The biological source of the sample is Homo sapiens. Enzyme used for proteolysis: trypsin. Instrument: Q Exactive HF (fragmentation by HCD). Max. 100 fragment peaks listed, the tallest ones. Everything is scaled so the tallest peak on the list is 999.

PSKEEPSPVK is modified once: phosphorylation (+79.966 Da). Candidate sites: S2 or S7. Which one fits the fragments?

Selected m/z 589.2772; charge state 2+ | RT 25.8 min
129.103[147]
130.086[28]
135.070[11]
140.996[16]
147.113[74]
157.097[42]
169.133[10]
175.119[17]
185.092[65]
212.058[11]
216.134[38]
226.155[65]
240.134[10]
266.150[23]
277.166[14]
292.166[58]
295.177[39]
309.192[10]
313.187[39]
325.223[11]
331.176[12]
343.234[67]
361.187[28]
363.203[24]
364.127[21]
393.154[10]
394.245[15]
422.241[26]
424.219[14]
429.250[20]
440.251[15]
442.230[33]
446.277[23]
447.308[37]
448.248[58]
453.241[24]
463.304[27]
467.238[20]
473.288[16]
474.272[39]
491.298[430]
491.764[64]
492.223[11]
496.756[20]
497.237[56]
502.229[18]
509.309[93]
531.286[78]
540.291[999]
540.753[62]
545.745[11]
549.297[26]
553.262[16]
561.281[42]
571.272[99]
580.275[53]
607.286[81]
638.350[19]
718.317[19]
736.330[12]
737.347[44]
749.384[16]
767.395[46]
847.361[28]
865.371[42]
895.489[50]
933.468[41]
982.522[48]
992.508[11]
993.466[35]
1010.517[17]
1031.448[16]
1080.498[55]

Position of the modification: S7. Written out: PSKEEPS[Phospho]PVK. Evidence: b2 at 185.092, b5 at 571.272 and y5 at 607.286. Fits S7. Does not fit S2.

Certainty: 99%
What each peak is: precursor-H3PO4 2+ at 540.291, y1-H2O at 129.103, b5 at 571.272, y5-H3PO4 at 509.309, y5 at 607.286, y1 at 147.113, y3 at 343.234, b2 at 185.092, y9-H3PO4 2+ at 491.764, y9 2+ at 540.753, y8-H3PO4 2+ at 448.248, y8 2+ at 497.237, y9 at 1080.498, precursor-H2O 2+ at 580.275, y8-H3PO4 at 895.489, y9-H3PO4 at 982.522, y7-H3PO4 at 767.395, b7-H3PO4 at 737.347, y7 at 865.371, a2 at 157.097, b9-H3PO4 at 933.468, b3 at 313.187, b3-H2O at 295.177, internal SK at 216.134, y8 at 993.466, b4 at 442.230, y7-H2O at 847.361, y1-NH3 at 130.086, internal S[Phospho]PV at 364.127, b9-H3PO4 2+ at 467.238, y6-H2O at 718.317, y6-H3PO4 at 638.350, b5-H2O at 553.262, b9 at 1031.448, b4-H2O at 424.219, y6 at 736.330, y3-H2O at 325.223, y4-H2O at 492.223